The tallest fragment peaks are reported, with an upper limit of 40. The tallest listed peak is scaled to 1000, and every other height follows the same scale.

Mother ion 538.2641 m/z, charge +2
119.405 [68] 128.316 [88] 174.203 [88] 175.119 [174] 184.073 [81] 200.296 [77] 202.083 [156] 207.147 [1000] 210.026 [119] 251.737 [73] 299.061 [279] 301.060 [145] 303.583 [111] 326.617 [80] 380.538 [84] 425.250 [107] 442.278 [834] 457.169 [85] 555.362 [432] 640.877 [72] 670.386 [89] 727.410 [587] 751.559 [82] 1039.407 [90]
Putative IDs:
* GGSM[Oxidation]GDIPGIR (very high, 99%)
Molecular formula: C43H74N14O16S; Intensity explained: 51%; Measured neutral mass: 1074.514 Da; Order taken from the database: G1-S3, P8-I10
Annotation: 175.119 is y1; 184.073 is b3-H2O; 202.083 is b3; 425.250 is y4-NH3; 442.278 is y4; 457.169 is b6-CH4SO; 555.362 is y5; 670.386 is y6; 727.410 is y7

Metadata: The sample was sourced from Pyrococcus furiosus. Experimental condition: strain: HisOnly; material: His-tag affinity eluate from cell lysate; genotype: plasmid expressing 6xHis-tag only; treatment: pulldown bait: His-tag only (control); time: 12 hours growth; medium: half-strength SME with yeast extract, peptone, pyruvate; setting: 95 °C, anaerobic. The proteins were cleaved with trypsin. Data acquired on Q Exactive HF.